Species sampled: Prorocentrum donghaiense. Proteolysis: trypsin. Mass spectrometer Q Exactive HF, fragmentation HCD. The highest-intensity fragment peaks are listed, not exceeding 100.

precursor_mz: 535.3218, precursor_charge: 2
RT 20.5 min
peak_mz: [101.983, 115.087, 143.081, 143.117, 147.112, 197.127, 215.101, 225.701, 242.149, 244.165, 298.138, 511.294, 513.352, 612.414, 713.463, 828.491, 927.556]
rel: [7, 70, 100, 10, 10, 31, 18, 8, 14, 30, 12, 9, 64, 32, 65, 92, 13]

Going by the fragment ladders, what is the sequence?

Precursor at m/z 535.3218 and 2+, hence neutral mass 1068.629 Da.

y-ion series, C-terminus onward, starting at 19.018 (water plus a proton):
y1 147.112: +128.094 = K
y2 244.165: +97.053 = P
y4 513.352: +269.187 = a gap (could be L/I + R, in either order)
y5 612.414: +99.062 = V
y6 713.463: +101.049 = T
y7 828.491: +115.028 = D
y8 927.556: +99.065 = V
Taking the last y ion from MH+ leaves 142.08 = possibly A + A

b ions, from the N-terminus, starting at a proton (1.007):
b2 143.081: +142.074 = possibly A + A
b3 242.149: +99.068 = V

Together the steps give [gap 142.074]VDTV[gap 269.187]PK, with each open stretch written as its mass.

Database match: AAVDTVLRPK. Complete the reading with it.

AA weighs 142.074, for the gap of 142.074.
LR weighs 269.185, for the gap of 269.187.
The whole peptide comes to 1068.629 Da, against 1068.629 measured.

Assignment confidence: 99%
Peaks accounted for: 115.09 (a2); 143.08 (b2); 147.11 (y1); 215.10 (internal VD); 242.15 (b3); 244.17 (y2); 513.35 (y4); 612.41 (y5); 713.46 (y6); 828.49 (y7); 927.56 (y8)